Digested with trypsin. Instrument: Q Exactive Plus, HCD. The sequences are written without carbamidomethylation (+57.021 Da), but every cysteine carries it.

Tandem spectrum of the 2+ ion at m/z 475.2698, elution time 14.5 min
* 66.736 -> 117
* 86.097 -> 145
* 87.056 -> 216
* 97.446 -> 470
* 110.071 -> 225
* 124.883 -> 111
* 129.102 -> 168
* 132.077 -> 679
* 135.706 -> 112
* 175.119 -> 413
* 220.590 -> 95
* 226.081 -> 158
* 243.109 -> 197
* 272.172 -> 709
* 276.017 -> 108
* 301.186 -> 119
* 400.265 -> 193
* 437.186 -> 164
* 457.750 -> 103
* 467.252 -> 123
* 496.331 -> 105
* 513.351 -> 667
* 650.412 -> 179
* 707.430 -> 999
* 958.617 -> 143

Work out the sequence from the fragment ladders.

Precursor neutral mass is 948.525 Da (m/z 475.2698, charge state 2+).

Reading the y ions from the C-terminus, with water plus a proton (19.018) as the start:
y1 175.119: +156.101 = R
y2 272.172: +97.053 = P
y3 400.265: +128.093 = K
y4 513.351: +113.086 = L/I
y5 650.412: +137.061 = H
y6 707.430: +57.018 = G
Remainder from the last y ion to MH+: 242.10 = a gap that may be N + Q (this step gives no order)

b ions read from the N-terminal end; the starting point is a proton (1.007):
b2 243.109: +242.102 = a gap that may be N + Q (this step gives no order)
b4 437.186: +194.077 = a gap that may be G + H (this step gives no order)

Putting the steps together: <gap 242.102>GHLKPR. This is not a full sequence. L = Leu or Ile.

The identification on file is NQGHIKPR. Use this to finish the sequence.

NQ accounts for the 242.102 gap (calc. 242.102).
The peptide's calculated mass is 948.525 Da.

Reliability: near certain
Peak labels:
707.430 → y6
272.172 → y2
513.351 → y4
175.119 → y1
110.071 → immonium H
87.056 → a1
243.109 → b2
400.265 → y3
650.412 → y5
437.186 → b4
226.081 → b2-NH3
86.097 → immonium L/I